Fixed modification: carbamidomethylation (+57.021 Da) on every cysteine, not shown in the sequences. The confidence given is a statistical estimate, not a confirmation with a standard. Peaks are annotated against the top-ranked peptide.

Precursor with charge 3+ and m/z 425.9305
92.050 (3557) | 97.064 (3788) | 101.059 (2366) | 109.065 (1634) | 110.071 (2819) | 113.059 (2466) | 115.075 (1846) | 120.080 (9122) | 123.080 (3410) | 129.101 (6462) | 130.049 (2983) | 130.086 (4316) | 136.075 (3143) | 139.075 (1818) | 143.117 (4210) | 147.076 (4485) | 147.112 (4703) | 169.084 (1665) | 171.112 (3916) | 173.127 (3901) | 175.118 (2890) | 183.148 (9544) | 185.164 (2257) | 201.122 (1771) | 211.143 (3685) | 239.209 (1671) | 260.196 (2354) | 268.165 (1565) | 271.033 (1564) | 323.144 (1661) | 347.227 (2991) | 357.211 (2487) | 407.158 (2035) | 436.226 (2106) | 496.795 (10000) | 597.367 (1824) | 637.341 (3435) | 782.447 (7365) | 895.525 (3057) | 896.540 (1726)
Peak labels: 110.071 [imm(H)]; 129.101 [y1-H2O]; 130.086 [y1-NH3]; 143.117 [a2]; 147.112 [y1]; 171.112 [b2]; 260.196 [y2]; 268.165 [int(GLP)]; 323.144 [int(GQH)]; 347.227 [y3]; 436.226 [int(IGQH)]; 496.795 [y9^2]; 597.367 [y5]; 782.447 [y7]; 895.525 [y8]
Top candidate: LGLPIGQHISLK
Estimated confidence: near certain
Modified residues: none | Share of listed intensity explained: 43% | Bond coverage: 8 of 11 | Order taken from the database: L1-G2, G6-Q7, H8-I9

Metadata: Conditions of this sample: organism: bacterioplankton community (unclassified bacteria); material: seawater, 0.2-3 µm filter fraction (free-living bacteria); setting: coastal North Sea, 1 m depth, spring phytoplankton bloom; time: sampling day 7; time of day: 9 pm (late); fraction: gel slice 19. Protease for the digest: trypsin. Which instrument and fragmentation? Q Exactive and HCD.